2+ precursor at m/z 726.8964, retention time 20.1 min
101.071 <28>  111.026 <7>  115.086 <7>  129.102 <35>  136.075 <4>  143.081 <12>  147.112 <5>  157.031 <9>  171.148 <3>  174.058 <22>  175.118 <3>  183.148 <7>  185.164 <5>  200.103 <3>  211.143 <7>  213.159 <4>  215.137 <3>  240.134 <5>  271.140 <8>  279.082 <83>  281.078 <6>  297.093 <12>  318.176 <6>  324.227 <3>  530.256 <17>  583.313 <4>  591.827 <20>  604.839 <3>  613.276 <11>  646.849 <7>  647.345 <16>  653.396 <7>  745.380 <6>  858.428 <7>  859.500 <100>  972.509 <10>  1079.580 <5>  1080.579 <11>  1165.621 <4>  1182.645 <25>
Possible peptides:
* AAQPLLNSKPN[Deamidated]GNK (95%)
Monoisotopic mass: 1451.7732 Da; Precursor mass error: +3.4 ppm; Intensity explained: 40%; Cleavages seen: 7 of 13; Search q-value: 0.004; Order taken from the database: P4-L5, L6-N7, S8-K9, P10-N11, G12-N13
Matched peaks:
immonium Q 101.07
a2 115.09
y1-H2O 129.10
b2 143.08
y1 147.11
b3 271.14
y3 318.18
internal PLL 324.23
y5 530.26
y11-NH3²⁺ 583.31
y11²⁺ 591.83
y12-H2O²⁺ 646.85
y12-NH3²⁺ 647.35
internal PLLNSK 653.40
y7 745.38
y9 972.51
y11-NH3 1165.62
y11 1182.65

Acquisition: The protease used was trypsin. MS used: Q Exactive HF.